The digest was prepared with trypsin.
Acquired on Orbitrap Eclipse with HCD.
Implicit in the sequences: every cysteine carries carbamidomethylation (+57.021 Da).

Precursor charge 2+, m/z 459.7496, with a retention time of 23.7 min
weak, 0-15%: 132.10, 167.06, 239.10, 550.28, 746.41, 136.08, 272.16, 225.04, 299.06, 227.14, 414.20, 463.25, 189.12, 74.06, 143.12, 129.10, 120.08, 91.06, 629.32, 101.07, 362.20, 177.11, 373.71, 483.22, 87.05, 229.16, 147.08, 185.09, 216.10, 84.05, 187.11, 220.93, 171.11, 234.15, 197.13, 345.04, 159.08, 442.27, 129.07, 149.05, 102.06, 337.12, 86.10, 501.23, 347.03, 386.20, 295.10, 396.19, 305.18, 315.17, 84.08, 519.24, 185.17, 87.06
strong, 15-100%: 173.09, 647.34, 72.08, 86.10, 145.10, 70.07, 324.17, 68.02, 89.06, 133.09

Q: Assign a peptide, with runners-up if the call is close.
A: TAVPSTGASK (confident, 99%)

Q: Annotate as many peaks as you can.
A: 234.15: y2 +SK, 305.18: y3 +A, 362.20: y4 +G, 463.25: y5 +T, 550.28: y6 +S, 647.34: y7 +P, 324.17: y7++, 746.41: y8 +V, 373.71: y8++, 173.09: b2 +TA, 272.16: b3 +V, 129.10: y1-H2O, 629.32: y7-H2O, 315.17: y7-H2O++, 74.06: a1, 145.10: a2, 101.07: internal GA-CO, 129.07: internal GA, 143.12: internal AV-CO, 159.08: internal TG, 171.11: internal AV, 185.09: internal PS, 197.13: internal VP, 216.10: internal GAS, 414.20: internal PSTGA, 501.23: internal PSTGAS, 70.07: immonium P, 72.08: immonium V, 84.08: immonium K-NH3

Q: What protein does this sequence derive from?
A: Fibronectin (FN1, P02751), residues 19 to 28.

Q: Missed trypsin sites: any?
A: None.

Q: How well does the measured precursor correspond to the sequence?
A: Error +3.1 ppm vs. calculated m/z 459.7482.